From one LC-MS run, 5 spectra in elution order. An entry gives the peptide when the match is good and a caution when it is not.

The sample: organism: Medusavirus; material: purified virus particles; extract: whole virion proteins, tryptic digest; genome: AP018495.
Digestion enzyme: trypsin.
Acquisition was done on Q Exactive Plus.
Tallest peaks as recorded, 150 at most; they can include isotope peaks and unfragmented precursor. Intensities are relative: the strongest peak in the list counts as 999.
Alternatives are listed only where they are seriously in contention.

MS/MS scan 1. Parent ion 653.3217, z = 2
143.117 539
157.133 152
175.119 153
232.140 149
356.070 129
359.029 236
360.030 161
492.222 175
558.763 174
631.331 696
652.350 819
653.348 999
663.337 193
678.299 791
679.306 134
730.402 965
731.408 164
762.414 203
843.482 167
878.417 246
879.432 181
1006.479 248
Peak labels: 175.119 is y1 | 232.140 is y2 | 492.222 is y4 | 678.299 is y5 | 878.417 is y7 | 1006.479 is y8 | 558.763 is y9-H2O^2+ | 143.117 is a2 | 679.306 is y5 isotope
First choice: AVQQTVWEMGR picked at isotope +1 (prob. 85%); C(cam)SNTIVGGGWVR (prob. 10%)
Bond coverage: 6 of 10; Order not shown by the fragments: A1-Q3, T5-V6, E8-M9

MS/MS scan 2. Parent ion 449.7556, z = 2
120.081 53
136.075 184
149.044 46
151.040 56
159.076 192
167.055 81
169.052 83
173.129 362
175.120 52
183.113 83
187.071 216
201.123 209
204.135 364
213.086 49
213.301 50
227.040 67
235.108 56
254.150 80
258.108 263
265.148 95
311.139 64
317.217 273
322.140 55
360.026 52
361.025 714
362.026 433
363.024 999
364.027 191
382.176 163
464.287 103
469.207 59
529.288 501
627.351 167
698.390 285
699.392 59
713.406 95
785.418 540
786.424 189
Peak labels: 204.135 is y2 | 317.217 is y3 | 464.287 is y4 | 627.351 is y5 | 698.390 is y6 | 785.418 is y7 | 201.123 is b2 | 183.113 is b2-H2O | 254.150 is b3-H2O | 173.129 is a2 | 159.076 is internal SA | 235.108 is internal AY | 311.139 is internal YF | 322.140 is internal SAY | 382.176 is internal AYF | 469.207 is internal SAYF | 120.081 is imm(F) | 136.075 is imm(Y) | 699.392 is y6 isotope | 786.424 is y7 isotope
First choice: LSAYFLGK (prob. 99%)
Bond coverage: 6 of 7; Order not shown by the fragments: G7-K8

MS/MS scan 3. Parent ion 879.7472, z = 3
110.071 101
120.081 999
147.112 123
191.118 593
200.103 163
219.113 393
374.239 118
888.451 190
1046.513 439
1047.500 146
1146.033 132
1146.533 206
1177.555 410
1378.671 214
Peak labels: 147.112 is y1 | 374.239 is y3 | 888.451 is y8 | 1046.513 is y10 | 1177.555 is y11 | 1146.033 is y21^2+ | 219.113 is b2 | 191.118 is a2 | 200.103 is internal AQ | 110.071 is imm(H) | 120.081 is imm(F) | 1146.533 is y21^2+ isotope
First choice: FAQGEDFSQHISLMGTGAQEEVQK (prob. 90%)
Bond coverage: 7 of 23; Order not shown by the fragments: F1-A2, G4-L13, G15-T16, G17-E21, V22-Q23

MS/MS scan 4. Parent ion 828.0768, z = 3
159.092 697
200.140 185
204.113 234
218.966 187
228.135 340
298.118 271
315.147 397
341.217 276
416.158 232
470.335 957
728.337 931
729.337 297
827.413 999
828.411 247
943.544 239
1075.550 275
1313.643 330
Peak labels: 470.335 is y4 | 943.544 is y8 | 315.147 is b2 | 1075.550 is y19-NH3^2+ | 298.118 is b2-NH3 | 159.092 is imm(W)
First choice: WQQNYSLTSSDEVTEKDPLLK picked at isotope +1 (prob. 60%)

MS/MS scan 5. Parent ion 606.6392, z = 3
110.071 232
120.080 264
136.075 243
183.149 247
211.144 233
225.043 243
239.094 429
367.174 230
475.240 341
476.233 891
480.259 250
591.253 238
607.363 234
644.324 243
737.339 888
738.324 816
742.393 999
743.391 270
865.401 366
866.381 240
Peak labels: 476.233 is y3 | 591.253 is y4 | 738.324 is y5 | 866.381 is y6 | 367.174 is b3 | 480.259 is b4 | 742.393 is b6 | 183.149 is internal PL-CO | 211.144 is internal PL | 110.071 is imm(H) | 120.080 is imm(F) | 136.075 is imm(Y) | 743.391 is b6 isotope
First choice: TQHIYVPLQFDWN(deam)R (prob. 85%); TQHIYVPLQ(deam)FDWNR (prob. 5%)
Bond coverage: 7 of 13; Order not shown by the fragments: T1-H3, Y5-V6, P7-L8, W12-R14